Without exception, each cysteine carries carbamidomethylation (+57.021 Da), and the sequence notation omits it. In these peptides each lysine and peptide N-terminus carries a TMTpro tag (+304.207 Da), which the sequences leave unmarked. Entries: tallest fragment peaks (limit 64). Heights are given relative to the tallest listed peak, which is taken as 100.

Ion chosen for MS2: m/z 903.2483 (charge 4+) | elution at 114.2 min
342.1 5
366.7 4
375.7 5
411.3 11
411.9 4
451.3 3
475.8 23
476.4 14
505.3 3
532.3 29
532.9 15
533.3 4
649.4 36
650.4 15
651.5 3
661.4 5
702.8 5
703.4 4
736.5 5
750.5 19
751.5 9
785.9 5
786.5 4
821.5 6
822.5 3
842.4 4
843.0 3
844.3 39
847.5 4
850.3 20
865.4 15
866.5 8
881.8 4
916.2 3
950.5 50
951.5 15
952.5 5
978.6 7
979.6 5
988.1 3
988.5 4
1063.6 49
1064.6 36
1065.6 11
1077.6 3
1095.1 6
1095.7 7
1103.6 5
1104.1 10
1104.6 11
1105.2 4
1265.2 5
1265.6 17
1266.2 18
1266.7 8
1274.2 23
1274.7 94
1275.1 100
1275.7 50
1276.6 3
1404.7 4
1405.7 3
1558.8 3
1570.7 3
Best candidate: SLSSAAELPDEPSVVSYLVAAAAVLDTPTK (highly likely)
PTMs: only the fixed ones; Molecular formula: C149[13C]14H267N33[15N]4O53; Theoretical neutral mass: 3608.9686 Da; Matched intensity: 51%; Bond coverage: 10 of 29; Protein match: Uncharacterized protein, similar to the N-terminal domain of Lon protease (KY5_2035, A0A291Q6E1); Location: 170-199; Neutral mass: 3608.964 Da; Order not fixed by the main ion series: S1-L2, S3-A6, P9-E11, P12-A23, D26-T27, P28-T29
Assigned peaks:
451.3 y1+
649.4 y3+
865.4 y5+
978.6 y6+
1077.6 y7+
1104.1 y19++
1274.7 y22++
505.3 b2+
821.5 b6+
411.3 b6++
950.5 b7+
475.8 b7++
1063.6 b8+
532.3 b8++
1404.7 b11+
847.5 y5-H2O+
1265.2 y22-H2O++
661.4 b4-H2O+
1570.7 b13-H2O+
750.5 y4+ or b5+
650.4 y3+ M+1
822.5 b6+ M+1
866.5 y5+ M+1
951.5 b7+ M+1
979.6 y6+ M+1
1064.6 b8+ M+1
1405.7 b11+ M+1

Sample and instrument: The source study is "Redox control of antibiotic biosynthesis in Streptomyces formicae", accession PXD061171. The sample was sourced from Streptomyces formicae. The sample: material: whole-cell biomass; medium: SFM agar; time: 5 days growth. Digest: trypsin. The peptide ions were fragmented by CID; the mass spectrometer was Orbitrap Eclipse. Fragments were measured at unit resolution, so match them within 0.5 m/z.